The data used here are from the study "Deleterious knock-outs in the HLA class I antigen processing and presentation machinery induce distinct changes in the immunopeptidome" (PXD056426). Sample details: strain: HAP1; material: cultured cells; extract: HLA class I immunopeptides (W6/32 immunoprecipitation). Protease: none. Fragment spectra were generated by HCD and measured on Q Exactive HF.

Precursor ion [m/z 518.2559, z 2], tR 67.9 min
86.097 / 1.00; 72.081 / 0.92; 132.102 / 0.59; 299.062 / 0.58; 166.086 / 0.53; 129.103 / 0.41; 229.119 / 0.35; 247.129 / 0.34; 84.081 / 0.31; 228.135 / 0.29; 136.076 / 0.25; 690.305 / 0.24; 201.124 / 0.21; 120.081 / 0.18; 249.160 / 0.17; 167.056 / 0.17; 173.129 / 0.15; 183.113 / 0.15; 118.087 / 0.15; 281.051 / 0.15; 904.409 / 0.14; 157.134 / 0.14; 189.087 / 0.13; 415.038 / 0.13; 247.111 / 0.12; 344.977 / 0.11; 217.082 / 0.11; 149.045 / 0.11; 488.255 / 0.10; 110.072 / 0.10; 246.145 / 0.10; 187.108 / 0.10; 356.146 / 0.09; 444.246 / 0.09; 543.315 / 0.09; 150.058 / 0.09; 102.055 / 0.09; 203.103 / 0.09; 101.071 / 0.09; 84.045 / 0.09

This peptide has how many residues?
The peptide is 9 residues long.

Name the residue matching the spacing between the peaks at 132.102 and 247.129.
The separation is 115.027, consistent with aspartate (D) at residue mass 115.027.

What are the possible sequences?
KEMVSDVDL
Posterior probability: 99%
Not ruled out: none

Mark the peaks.
72.08 Imm-V, 84.05 Imm-E-H2O, 84.08 Imm-K-NH3, 86.10 Imm-L/I, 102.06 Imm-E, 132.10 y1, 229.12 y2-H2O, 247.13 y2, 488.26 b4, 904.41 b8

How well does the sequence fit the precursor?
The m/z calculates to 518.2550, so the error is +1.8 ppm.

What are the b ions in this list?
b4 and b8.